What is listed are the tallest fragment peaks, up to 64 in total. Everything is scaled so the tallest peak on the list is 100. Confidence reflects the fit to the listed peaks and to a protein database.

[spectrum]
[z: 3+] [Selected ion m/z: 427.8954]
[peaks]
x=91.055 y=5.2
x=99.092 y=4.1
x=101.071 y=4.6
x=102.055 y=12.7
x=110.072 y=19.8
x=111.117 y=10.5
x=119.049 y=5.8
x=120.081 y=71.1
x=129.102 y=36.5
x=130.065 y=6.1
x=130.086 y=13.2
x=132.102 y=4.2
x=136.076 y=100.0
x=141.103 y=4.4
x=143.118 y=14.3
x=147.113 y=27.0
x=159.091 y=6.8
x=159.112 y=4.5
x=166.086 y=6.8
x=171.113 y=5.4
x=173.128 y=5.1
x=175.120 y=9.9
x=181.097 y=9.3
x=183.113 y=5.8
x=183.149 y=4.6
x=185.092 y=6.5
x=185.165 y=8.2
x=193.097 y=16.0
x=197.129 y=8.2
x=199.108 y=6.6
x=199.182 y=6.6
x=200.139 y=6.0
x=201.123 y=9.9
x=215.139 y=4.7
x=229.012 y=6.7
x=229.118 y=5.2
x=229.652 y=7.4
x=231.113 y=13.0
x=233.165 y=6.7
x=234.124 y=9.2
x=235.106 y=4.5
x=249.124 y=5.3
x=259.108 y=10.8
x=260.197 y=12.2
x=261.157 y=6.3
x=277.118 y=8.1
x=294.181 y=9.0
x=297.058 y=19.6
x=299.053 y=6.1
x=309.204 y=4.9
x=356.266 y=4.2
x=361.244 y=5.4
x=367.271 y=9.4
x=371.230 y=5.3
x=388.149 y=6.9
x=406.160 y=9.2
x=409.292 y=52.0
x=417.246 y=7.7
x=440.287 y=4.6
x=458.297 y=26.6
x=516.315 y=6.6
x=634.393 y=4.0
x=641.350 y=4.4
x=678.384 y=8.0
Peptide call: EFEVVGYPTLK - near certain
Modifications: none; Precursor error: -0.7 ppm; Intensity explained: 55%; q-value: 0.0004
Annotation:
  136.08 imm Y
  120.08 imm F
  129.10 y1-18
  147.11 y1
  458.30 y4
  130.09 y1-17
  102.06 a1
  260.20 y2
  259.11 b2-18
  201.12 internal-EV-28
  181.10 internal-PT-18
  406.16 b3
  197.13 internal-TL-18
  277.12 b2
  678.38 y6
  229.65 y4^2
  388.15 b3-18
  199.11 internal-PT
  171.11 internal-PT-28
  361.24 y3
  249.12 a2
  229.12 internal-EV
  215.14 internal-TL
  440.29 y4-18

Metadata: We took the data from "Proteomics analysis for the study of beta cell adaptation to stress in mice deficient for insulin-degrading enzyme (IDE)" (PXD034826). Origin (species): Mus musculus. Sample details: strain: NOD; material: pancreatic islets. Digest: trypsin. Measurements were performed with timsTOF as the instrument. Peaks come from MaxQuant's processed lists, in which most multiply charged fragments are given as 1+.